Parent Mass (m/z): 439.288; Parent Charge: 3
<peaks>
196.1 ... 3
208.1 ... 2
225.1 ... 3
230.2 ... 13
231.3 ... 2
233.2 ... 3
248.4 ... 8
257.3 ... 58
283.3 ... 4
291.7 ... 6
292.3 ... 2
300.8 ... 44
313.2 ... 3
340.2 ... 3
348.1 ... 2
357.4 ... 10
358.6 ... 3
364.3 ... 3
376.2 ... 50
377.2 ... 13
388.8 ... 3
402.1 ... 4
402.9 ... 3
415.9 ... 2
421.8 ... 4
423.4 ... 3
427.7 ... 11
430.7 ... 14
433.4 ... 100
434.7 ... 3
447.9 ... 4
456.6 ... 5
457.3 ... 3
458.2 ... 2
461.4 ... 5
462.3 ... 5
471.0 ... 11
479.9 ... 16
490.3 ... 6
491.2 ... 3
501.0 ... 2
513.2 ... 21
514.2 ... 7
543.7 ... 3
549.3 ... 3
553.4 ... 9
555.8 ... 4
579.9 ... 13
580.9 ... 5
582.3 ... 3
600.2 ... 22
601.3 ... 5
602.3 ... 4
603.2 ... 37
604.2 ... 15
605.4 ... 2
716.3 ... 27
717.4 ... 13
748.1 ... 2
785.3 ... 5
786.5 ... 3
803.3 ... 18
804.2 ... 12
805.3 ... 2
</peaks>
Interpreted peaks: 376.2 -> y_1 +K(+229.16), 513.2 -> y_2 +H, 257.3 -> y_2++, 600.2 -> y_3 +S, 300.8 -> y_3++, 357.4 -> y_4++ +L, 490.3 -> b_2 +(+229.16)-LF, 603.2 -> b_3 +L, 716.3 -> b_4 +L, 803.3 -> b_5 +S, 471.0 -> b_6++ +H, 433.4 -> p-H2O+++, 377.2 -> y_1 M+1, 514.2 -> y_2 M+1, 601.3 -> y_3 M+1, 604.2 -> b_3 M+1, 717.4 -> b_4 M+1, 804.2 -> b_5 M+1
ID: (+229.16)-LFLLSHK(+229.16) (fairly high, 95%)
Molecular formula: C58[13C]8H108N12[15N]2O13
Intensity explained: 69%
Bonds covered: 5 of 6
Neutral mass: 1314.842 Da
Order taken from the database: L1-F2

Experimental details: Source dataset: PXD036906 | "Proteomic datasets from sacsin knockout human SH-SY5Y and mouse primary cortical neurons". The sample is from Mus musculus. Digestion: trypsin. For these spectra the fragmentation method was CID. Fragment m/z values are accurate only to about 0.5.